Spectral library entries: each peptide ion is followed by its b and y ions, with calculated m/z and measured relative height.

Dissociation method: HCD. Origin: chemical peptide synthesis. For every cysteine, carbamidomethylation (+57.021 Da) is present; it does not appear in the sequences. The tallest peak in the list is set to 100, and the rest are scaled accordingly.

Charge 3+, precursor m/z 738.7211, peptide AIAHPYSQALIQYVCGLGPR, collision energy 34
(175.119 18.5%) [y1]
(185.128 5.4%) [b2]
(256.166 2.9%) [b3]
(272.172 11.7%) [y2]
(329.193 30.2%) [y3]
(330.168 3.0%) [y6^2]
(370.690 1.3%) [b7^2]
(379.703 1.7%) [y7^2]
(393.224 19.0%) [b4]
(434.719 10.6%) [b8^2]
(442.277 4.9%) [y4]
(461.234 2.5%) [y8^2]
(470.238 18.0%) [b9^2]
(499.299 30.7%) [y5]
(526.780 6.2%) [b10^2]
(583.322 2.4%) [b11^2]
(653.341 6.2%) [b6]
(659.329 69.5%) [y6]
(758.398 68.0%) [y7]
(868.431 33.7%) [b8]
(911.469 7.9%) [y16^2]
(921.461 97.0%) [y8]
(939.468 100.0%) [b9]
(1049.520 83.8%) [y9]
(1052.552 83.1%) [b10]
(1162.604 26.5%) [y10]
(1165.636 23.0%) [b11]
(1275.688 3.4%) [y11]
(1293.695 7.6%) [b12]

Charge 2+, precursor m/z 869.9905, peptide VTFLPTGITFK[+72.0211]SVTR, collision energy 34
(175.119 9.6%) [y1]
(201.123 7.2%) [b2]
(348.192 7.9%) [b3]
(461.276 1.8%) [b4]
(462.267 4.0%) [y4]
(639.856 6.4%) [y11^2]
(662.383 3.2%) [y5]
(809.452 5.7%) [y6]
(910.499 16.9%) [y7]
(1023.583 2.6%) [y8]
(1080.605 13.0%) [y9]
(1181.652 8.7%) [y10]
(1278.705 100.0%) [y11]
(1391.789 3.0%) [y12]
(1538.858 2.0%) [y13]

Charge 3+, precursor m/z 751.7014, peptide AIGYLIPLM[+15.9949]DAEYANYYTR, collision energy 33
(175.119 23.6%) [y1]
(185.128 27.5%) [b2]
(242.150 21.4%) [b3]
(276.167 13.9%) [y2]
(405.213 54.5%) [b4]
(439.230 30.2%) [y3]
(475.722 3.2%) [y7^2]
(518.297 56.0%) [b5]
(602.293 30.3%) [y4]
(631.381 22.4%) [b6]
(716.336 70.0%) [y5]
(728.434 8.2%) [b7]
(787.373 100.0%) [y6]
(841.518 7.7%) [b8]
(950.437 92.9%) [y7]
(988.554 5.1%) [b9]
(1079.479 47.8%) [y8]
(1150.516 26.4%) [y9]
(1265.543 43.2%) [y10]

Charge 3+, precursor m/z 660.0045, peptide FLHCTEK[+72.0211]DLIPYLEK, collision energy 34
(147.113 16.7%) [y1]
(261.160 2.9%) [b2]
(276.155 6.8%) [y2]
(325.181 12.1%) [y5^2]
(389.239 19.3%) [y3]
(398.219 14.5%) [b3]
(552.303 8.3%) [y4]
(649.356 100.0%) [y5]
(762.440 18.0%) [y6]
(875.524 6.2%) [y7]
(990.551 6.5%) [y8]

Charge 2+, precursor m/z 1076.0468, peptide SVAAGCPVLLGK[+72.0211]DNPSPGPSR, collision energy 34
(175.119 42.3%) [y1]
(187.108 37.9%) [b2]
(258.145 53.4%) [b3]
(329.182 18.1%) [b4]
(386.203 12.0%) [b5]
(513.278 55.0%) [y5]
(697.363 48.8%) [y7]
(811.406 53.6%) [y8]
(926.433 24.0%) [y9]
(1183.570 100.0%) [y11]
(1296.654 67.4%) [y12]
(1409.738 37.0%) [y13]
(1605.859 41.9%) [y15]